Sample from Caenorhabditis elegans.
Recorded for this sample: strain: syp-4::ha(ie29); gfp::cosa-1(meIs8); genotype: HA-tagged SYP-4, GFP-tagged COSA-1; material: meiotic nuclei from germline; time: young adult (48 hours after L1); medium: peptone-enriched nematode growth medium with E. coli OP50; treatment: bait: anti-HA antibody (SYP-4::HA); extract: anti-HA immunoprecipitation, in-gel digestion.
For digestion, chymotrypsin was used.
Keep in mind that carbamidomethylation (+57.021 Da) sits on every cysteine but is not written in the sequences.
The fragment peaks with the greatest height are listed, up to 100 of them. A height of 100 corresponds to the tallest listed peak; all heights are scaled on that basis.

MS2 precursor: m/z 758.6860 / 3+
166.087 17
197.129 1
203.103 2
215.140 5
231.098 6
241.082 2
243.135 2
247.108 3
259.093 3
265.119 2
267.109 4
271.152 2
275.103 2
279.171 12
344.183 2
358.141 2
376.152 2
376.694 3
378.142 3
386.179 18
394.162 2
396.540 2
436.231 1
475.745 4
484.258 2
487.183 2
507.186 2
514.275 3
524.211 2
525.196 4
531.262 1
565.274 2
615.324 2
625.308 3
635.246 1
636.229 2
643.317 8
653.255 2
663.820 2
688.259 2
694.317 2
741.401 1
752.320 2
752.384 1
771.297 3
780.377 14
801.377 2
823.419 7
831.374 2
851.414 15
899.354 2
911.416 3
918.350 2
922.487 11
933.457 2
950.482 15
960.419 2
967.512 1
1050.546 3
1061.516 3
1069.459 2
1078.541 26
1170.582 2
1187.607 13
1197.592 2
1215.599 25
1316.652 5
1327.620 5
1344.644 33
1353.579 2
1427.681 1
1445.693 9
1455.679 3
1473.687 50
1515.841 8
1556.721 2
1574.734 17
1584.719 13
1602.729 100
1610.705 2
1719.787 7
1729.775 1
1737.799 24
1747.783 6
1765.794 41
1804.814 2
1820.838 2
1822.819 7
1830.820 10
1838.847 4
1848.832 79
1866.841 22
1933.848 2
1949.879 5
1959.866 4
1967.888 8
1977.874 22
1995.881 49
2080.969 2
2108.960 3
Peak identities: 166.087: y1 | 203.103: int TE-CO | 215.140: int EL-CO | 231.098: int TE | 241.082: int EE-H2O | 243.135: int EL | 247.108: int YT-H2O | 259.093: int EE | 265.119: int YT | 267.109: int EH | 271.152: b2 | 279.171: y2 | 344.183: int TEL | 376.152: int EYT-H2O | 386.179: b3 | 394.162: int EYT | 436.231: int HAVQ | 475.745: b8^2 | 514.275: b4 | 524.211: int QHEE | 525.196: int HEEE | 531.262: b9-NH3^2 | 615.324: a5 | 625.308: b5-H2O | 643.317: b5 | 663.820: b11-H2O^2 | 752.384: a6 | 780.377: b6 | 823.419: a7 | 851.414: b7 | 922.487: a8 | 933.457: b8-NH3 | 950.482: b8 | 1050.546: a9 | 1061.516: b9-NH3 | 1078.541: b9 | 1187.607: a10 | 1197.592: b10-H2O | 1215.599: b10 | 1316.652: a11 | 1327.620: b11-NH3 | 1344.644: b11 | 1445.693: a12 | 1455.679: b12-H2O | 1473.687: b12 | 1574.734: a13 | 1584.719: b13-H2O | 1602.729: b13 | 1737.799: a14 | 1747.783: b14-H2O | 1765.794: b14 | 1838.847: a15 | 1848.832: b15-H2O | 1866.841: b15 | 1967.888: a16 | 1977.874: b16-H2O | 1995.881: b16 | 2080.969: a17 | 2108.960: b17
Best match: RNDKEHAVQHEEEYTELF
Probability correct: 0.99
Modified residues: none | Monoisotopic mass: 2273.0349 Da | Cleavages seen: 16 of 17 | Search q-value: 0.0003 | Organism: Caenorhabditis elegans | Observed mass: 2273.036 Da